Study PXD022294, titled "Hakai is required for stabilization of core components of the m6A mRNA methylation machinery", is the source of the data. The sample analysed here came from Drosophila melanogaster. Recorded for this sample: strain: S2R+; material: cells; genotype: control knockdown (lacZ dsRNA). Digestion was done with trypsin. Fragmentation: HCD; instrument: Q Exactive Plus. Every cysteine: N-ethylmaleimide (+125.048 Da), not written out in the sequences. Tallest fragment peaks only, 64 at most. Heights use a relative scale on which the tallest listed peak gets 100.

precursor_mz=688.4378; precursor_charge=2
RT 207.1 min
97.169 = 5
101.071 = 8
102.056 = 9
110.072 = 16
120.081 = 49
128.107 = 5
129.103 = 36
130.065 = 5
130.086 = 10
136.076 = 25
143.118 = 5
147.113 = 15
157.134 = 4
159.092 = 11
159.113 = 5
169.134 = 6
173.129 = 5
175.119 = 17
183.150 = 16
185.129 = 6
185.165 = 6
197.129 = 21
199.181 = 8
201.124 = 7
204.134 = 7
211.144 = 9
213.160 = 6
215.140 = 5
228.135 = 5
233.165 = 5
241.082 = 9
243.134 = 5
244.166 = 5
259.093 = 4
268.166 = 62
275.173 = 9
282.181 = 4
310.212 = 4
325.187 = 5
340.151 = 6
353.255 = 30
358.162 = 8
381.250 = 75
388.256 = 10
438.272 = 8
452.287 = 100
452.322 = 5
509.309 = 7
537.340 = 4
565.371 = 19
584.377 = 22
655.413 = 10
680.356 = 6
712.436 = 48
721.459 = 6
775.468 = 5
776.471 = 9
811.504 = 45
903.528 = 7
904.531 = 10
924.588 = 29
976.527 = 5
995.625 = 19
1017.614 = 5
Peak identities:
ion	m/z
y1	147.113
y2	204.134
y3	275.173
y4	388.256
y6	584.377
y7	655.413
y8	712.436
y9	811.504
y10	924.588
y11	995.625
b2	197.129
b3	268.166
b4	381.250
b5	452.287
b6	565.371
b8	721.459
y1-H2O	129.103
y1-NH3	130.086
a2	169.134
a4	353.255
internal-AL-CO	157.134
internal-AL	185.129
internal-IV-CO	185.165
internal-IV	213.160
internal-VGA	228.135
internal-PVL	310.212
internal-VGAP	325.187
internal-PVLAG	438.272
Peptide call: [Delta:H(2)C(2)]-LGALAIVGAPVLAGK
Estimated probability: 90%
Calculated monoisotopic mass: 1374.8599 Da
Precursor mass error: +0.9 ppm
Explained intensity: 66%
Bond coverage: 12 of 14
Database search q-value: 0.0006
Protein: Short stop, isoform H (shot, A1Z9J3)
Residues: 3459-3473
Measured neutral mass: 1374.861 Da
Order not shown by the fragments: L1-G2, P10-V11